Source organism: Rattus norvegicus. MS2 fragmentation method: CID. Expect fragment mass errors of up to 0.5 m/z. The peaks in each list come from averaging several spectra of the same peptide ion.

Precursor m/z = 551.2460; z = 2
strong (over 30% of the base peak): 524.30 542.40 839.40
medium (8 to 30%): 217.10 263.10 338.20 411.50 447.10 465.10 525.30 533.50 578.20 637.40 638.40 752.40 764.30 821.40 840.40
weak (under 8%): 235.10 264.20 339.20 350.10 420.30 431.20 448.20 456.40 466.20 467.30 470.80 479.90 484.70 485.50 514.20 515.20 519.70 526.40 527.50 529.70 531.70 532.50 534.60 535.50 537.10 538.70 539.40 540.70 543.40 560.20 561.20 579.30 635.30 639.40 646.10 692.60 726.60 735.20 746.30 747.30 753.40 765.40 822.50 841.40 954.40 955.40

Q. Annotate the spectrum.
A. 338.20: y2 +YR, 467.30: y3 +E, 524.30: y4 +G, 637.40: y5 +L, 752.40: y6 +D, 839.40: y7 +S, 954.40: y8 +D, 263.10: b2 +FD, 350.10: b3 +S, 465.10: b4 +D, 578.20: b5 +L, 635.30: b6 +G, 764.30: b7 +E, 821.40: y7-H2O, 447.10: b4-H2O, 560.20: b5-H2O, 746.30: b7-H2O, 235.10: a2, 542.40: parent-H2O++, 448.20: b4-H2O isotope, 466.20: b4 isotope, 525.30: y4 isotope, 561.20: b5-H2O isotope, 579.30: b5 isotope, 638.40: y5 isotope, 747.30: b7-H2O isotope, 753.40: y6 isotope, 765.40: b7 isotope, 822.50: y7-H2O isotope, 840.40: y7 isotope, 955.40: y8 isotope

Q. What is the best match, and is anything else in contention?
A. {"FDSDLGEYR": "confident, 99%"}

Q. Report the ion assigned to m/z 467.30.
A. m/z 467.30 is identified as y3, representing the last 3 residues (EYR), charge 1+.

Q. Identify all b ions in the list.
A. b2, b3, b4, b5, b6 and b7.

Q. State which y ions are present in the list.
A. y2, y3, y4, y5, y6, y7 and y8.